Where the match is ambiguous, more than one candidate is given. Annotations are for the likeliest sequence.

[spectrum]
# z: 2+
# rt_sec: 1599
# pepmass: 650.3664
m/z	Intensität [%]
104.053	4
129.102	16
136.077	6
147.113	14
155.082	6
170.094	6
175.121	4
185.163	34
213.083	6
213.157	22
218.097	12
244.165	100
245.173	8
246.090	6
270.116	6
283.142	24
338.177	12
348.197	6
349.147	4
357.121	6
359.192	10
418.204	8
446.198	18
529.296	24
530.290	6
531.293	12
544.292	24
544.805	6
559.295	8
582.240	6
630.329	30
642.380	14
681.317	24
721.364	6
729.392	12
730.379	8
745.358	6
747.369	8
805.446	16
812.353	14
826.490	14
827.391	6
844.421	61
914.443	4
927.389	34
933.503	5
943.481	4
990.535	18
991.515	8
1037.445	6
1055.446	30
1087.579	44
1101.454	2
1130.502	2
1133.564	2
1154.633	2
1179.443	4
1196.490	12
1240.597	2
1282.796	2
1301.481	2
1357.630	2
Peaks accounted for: 129.102 [y1-18] | 136.077 [imm Y] | 147.113 [y1] | 155.082 [int PG] | 185.163 [a2] | 213.157 [b2] | 244.165 [y2] | 283.142 [int PGQ] | 349.147 [int GQY] | 359.192 [y3] | 529.296 [y5] | 544.292 [y10(2+)] | 642.380 [y6] | 805.446 [y7] | 933.503 [y8] | 990.535 [y9] | 1087.579 [y10]
Match: IVPGQYIAVDPK
Confidence in the match: secure, 99%
Intensity explained: 46% | Backbone bonds with an ion: 9 of 11 | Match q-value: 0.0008 | From protein: Spliceosome-associated protein 130 A (LOC101497519, A0A1S2Y0D9) | Position in protein: 114-125 | Observed mass: 1298.718 Da | Order not fixed by the main ion series: I1-V2, A8-V9

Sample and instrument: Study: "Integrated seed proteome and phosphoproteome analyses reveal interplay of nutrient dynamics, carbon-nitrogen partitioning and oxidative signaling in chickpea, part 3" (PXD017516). Species of origin: Cicer arietinum. Proteolysis was carried out with trypsin. Measurements were performed with TripleTOF 6600 as the instrument.